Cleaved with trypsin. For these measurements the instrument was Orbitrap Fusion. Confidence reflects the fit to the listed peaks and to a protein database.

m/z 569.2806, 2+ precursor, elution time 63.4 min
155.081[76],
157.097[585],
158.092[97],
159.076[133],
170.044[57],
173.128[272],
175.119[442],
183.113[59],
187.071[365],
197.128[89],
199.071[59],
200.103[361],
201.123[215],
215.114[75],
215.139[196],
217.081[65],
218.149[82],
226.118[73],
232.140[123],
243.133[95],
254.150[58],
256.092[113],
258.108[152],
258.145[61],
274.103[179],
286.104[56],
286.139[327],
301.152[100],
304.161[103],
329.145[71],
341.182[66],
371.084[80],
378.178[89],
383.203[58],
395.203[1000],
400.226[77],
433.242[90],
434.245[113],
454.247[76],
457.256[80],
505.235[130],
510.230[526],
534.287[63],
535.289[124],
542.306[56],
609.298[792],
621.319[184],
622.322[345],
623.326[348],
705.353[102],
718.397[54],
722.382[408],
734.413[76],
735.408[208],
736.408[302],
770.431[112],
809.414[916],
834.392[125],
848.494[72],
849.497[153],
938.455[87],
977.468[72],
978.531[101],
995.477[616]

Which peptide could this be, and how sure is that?
AAGESLVDYGR (99%)

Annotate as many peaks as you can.
175.119 y1; 232.140 y2; 395.203 y3; 510.230 y4; 609.298 y5; 722.382 y6; 809.414 y7; 938.455 y8; 995.477 y9; 200.103 b3; 329.145 b4; 158.092 y1-NH3; 215.114 y2-NH3; 378.178 y3-NH3; 705.353 y6-NH3; 977.468 y9-H2O; 301.152 a4; 159.076 internal GE-CO; 173.128 internal SL-CO; 183.113 internal SL-H2O; 187.071 internal GE; 199.071 internal ES-H2O; 201.123 internal SL; 217.081 internal ES; 256.092 internal GES-H2O; 258.108 internal AGE; 274.103 internal GES

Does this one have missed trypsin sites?
The peptide contains none.

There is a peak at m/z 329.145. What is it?
At m/z 329.145 the ion is b4, which denotes the first 4 residues (AAGE), charge 1+.

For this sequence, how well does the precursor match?
The computed m/z is 569.2804; the error is therefore +0.4 ppm.